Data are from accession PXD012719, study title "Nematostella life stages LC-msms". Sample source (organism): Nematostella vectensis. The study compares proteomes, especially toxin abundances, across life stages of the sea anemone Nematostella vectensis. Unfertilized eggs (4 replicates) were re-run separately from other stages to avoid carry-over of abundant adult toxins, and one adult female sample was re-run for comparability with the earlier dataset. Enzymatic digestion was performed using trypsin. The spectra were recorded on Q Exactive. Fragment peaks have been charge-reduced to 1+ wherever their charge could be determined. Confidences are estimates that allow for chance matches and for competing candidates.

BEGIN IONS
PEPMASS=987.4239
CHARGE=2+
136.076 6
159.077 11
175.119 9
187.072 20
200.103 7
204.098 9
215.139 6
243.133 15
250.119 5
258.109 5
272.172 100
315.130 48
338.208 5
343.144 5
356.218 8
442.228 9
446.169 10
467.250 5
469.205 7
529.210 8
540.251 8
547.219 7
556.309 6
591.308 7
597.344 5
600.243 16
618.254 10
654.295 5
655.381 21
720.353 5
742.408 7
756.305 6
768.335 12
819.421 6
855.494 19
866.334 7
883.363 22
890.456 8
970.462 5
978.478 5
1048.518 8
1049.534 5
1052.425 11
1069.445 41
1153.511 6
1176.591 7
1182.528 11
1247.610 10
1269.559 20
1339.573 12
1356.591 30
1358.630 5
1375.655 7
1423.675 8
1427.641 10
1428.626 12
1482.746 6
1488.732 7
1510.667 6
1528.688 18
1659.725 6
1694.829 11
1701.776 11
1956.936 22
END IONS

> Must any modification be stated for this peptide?
No, none to report.

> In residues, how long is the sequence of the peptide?
Peptide length = 19 residues.

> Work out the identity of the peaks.
204.10 (y2 +NA), 540.25 (y6), 654.30 (y7 +N), 768.34 (y8 +N), 883.36 (y9 +D), 1069.45 (y10 +W), 1182.53 (y11 +I), 1269.56 (y12 +S), 1356.59 (y13 +S), 1427.64 (y14 +A), 1528.69 (y15 +T), 1659.73 (y16 +M), 187.07 (b2 +DA), 315.13 (b3 +Q), 446.17 (b4 +M), 547.22 (b5 +T), 618.25 (b6 +A), 258.11 (y3-NH3), 866.33 (y9-NH3), 1052.43 (y10-NH3), 1339.57 (y13-NH3), 1510.67 (y15-H2O), 529.21 (b5-H2O), 600.24 (b6-H2O), 159.08 (a2), 200.10 (int(AQ))

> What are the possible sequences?
#1 DAQMTASSIWDNNHGAANA (confidence 0.99)

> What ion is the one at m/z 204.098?
m/z 204.098 represents y2, namely the last 2 residues (NA), charge 1+.

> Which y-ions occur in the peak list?
y2, y6, y7, y8, y9, y10, y11, y12, y13, y14, y15 and y16.

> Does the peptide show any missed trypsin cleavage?
No.

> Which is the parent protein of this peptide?
F5/8 type C domain-containing protein (NEMVEDRAFT_v1g239698, A7RP38), residues 302 to 320 (not unique: other genes encoding it, 1).